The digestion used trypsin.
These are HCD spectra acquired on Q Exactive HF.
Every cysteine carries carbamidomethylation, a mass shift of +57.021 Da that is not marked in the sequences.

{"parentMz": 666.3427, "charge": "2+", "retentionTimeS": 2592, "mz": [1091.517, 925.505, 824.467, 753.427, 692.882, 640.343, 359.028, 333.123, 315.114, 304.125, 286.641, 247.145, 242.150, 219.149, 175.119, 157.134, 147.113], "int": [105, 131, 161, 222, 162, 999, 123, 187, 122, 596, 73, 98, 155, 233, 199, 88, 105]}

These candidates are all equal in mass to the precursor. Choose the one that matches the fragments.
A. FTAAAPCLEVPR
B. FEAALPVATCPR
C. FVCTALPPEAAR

Result: C, FVCTALPPEAAR. The matched b and y ions number 1 for A, 1 for B and 6 for C.

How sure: confident, 99%
Identified fragments: y(1) +R at 175.12 | y(6) at 640.34 | y(7) +L at 753.43 | y(8) +A at 824.47 | y(9) +T at 925.51 | b(2) +FV at 247.15 | a(2) at 219.15 | internal CTA-H2O at 315.11 | internal CTA at 333.12